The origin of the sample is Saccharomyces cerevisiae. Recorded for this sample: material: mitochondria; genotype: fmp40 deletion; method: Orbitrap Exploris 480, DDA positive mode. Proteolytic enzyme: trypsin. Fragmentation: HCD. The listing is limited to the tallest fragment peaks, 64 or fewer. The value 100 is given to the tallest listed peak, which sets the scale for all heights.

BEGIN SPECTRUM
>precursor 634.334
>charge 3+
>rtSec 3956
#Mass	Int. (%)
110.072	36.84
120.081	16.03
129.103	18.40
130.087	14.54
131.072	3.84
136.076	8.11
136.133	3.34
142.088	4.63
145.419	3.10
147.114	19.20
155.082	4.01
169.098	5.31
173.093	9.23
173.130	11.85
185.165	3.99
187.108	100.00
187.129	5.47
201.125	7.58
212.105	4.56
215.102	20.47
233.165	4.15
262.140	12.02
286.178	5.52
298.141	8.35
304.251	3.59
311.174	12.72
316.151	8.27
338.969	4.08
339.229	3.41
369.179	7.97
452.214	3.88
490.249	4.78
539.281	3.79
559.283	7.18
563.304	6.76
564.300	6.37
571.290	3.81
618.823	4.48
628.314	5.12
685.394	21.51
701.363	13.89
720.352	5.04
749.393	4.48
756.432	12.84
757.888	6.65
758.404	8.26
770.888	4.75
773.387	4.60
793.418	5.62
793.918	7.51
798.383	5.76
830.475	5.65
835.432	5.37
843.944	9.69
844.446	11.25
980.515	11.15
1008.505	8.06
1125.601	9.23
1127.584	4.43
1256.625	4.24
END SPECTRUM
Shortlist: no reliable match
Neutral mass: 1899.980 Da